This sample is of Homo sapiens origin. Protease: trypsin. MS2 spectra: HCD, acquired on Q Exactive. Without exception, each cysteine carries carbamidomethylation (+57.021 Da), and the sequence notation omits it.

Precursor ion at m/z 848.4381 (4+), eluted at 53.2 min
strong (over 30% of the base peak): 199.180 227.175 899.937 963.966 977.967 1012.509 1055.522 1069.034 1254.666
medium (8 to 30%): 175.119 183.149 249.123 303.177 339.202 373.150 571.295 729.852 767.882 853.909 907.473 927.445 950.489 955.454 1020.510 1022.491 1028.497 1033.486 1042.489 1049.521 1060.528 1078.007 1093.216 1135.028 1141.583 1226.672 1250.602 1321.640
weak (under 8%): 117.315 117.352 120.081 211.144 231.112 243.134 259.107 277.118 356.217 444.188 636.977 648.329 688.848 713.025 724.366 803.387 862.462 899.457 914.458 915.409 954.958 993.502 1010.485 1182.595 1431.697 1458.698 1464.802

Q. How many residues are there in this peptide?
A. Residues: 29.

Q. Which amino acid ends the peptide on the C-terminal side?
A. Arginine [R].

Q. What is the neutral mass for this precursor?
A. 3389.723 Da; that is (m/z − 1.00728) times 4.

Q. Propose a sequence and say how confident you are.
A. LLEGEESRINLPIQTYSALNFRETSPEQR
Chance of being right: 99%
Other contenders: n/a

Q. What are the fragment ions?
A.
| m/z | ion |
|---|---|
| 175.119 | y1 |
| 303.177 | y2 |
| 688.848 | y11^2 |
| 724.366 | y12^2 |
| 767.882 | y13^2 |
| 899.937 | y15^2 |
| 963.966 | y16^2 |
| 1020.510 | y17^2 |
| 1069.034 | y18^2 |
| 713.025 | y18^3 |
| 1182.595 | y20^2 |
| 907.473 | y23^3 |
| 950.489 | y24^3 |
| 993.502 | y25^3 |
| 1012.509 | y26^3 |
| 1055.522 | y27^3 |
| 1093.216 | y28^3 |
| 227.175 | b2 |
| 356.217 | b3 |
| 914.458 | b8 |
| 1141.583 | b10 |
| 571.295 | b10^2 |
| 1254.666 | b11 |
| 1464.802 | b13 |
| 954.958 | y16-H2O^2 |
| 955.454 | y16-NH3^2 |
| 1060.528 | y18-NH3^2 |
| 199.180 | a2 |
| 1226.672 | a11 |
| 183.149 | int LP-CO |
| 211.144 | int LP |
| 243.134 | int LE |
| 339.202 | int PIQ |
| 120.081 | imm F |

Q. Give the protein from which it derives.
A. Desmin (DES, P17661), residues 408 to 436.

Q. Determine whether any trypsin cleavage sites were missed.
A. Yes, 2: after R8 and R22.